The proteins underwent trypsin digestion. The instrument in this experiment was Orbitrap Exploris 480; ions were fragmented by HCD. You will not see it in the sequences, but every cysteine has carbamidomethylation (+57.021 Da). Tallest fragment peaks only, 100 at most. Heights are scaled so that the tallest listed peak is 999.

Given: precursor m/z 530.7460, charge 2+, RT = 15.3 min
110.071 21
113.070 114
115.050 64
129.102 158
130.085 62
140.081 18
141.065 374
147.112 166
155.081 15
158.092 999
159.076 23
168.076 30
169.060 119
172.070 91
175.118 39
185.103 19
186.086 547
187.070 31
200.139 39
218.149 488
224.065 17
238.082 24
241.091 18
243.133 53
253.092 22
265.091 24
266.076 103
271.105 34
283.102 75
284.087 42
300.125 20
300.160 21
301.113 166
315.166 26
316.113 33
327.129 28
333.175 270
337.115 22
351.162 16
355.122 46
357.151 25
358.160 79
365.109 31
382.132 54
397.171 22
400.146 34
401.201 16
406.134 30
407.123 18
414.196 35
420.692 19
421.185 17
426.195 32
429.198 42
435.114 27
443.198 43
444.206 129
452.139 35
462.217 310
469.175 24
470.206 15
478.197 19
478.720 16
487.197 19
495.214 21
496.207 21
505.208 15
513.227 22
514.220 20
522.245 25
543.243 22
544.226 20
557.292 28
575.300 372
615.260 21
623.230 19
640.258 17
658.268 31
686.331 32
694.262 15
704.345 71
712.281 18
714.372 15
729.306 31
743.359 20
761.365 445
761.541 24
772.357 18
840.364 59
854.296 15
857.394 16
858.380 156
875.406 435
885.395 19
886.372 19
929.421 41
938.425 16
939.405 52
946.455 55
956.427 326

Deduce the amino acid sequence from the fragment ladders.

For the precursor at m/z 530.7460 in charge state 2+, the neutral mass is 1059.477 Da.

Beginning at water plus a proton (19.018), read the y ions from the C-terminus:
y1 147.112: +128.094 = K
y2 218.149: +71.037 = A
y3 333.175: +115.026 = D
y4 462.217: +129.042 = E
y5 575.300: +113.083 = L/I
y6 704.345: +129.045 = E
y7 761.365: +57.020 = G
y8 875.406: +114.041 = N
From the final y ion to the full peptide (MH+): 185.08 = a gap that may be A + N, or G + Q (this step gives no order)

b ladder (N-terminus first), start = proton (1.007):
b2 186.086: +185.079 = a gap that may be A + N, or G + Q (this step gives no order)
b3 300.125: +114.039 = N
b4 357.151: +57.026 = G

What the steps support is (185.079 Da)NGELEDAK; they leave the rest open. L = Leu or Ile.

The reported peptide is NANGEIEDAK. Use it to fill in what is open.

- NA: calculated 185.080, observed 185.079
Total: 1059.483 Da calculated, 1059.477 Da from the precursor.

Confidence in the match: very strong, 99%
Peak labels: y(1)-H2O at 129.102; y(1)-NH3 at 130.085; y(1) at 147.112; a(2) at 158.092; int. GE-CO at 159.076; b(2)-H2O at 168.076; b(2)-NH3 at 169.060; int. NG at 172.070; b(2) at 186.086; int. GE at 187.070; y(2)-H2O at 200.139; y(2) at 218.149; int. EI at 243.133; b(3)-NH3 at 283.102; b(3) at 300.125; int. NGE at 301.113; y(3)-H2O at 315.166; int. EDA at 316.113; y(3) at 333.175; b(4) at 357.151; int. IED at 358.160; int. NGEI at 414.196; y(8)-H2O++ at 429.198; y(4)-H2O at 444.206; y(4) at 462.217; y(5)-H2O at 557.292; y(5) at 575.300; y(6)-H2O at 686.331; y(6) at 704.345; y(7)-H2O at 743.359; y(7) at 761.365; y(8)-H2O at 857.394; y(8)-NH3 at 858.380; y(8) at 875.406; y(9)-NH3 at 929.421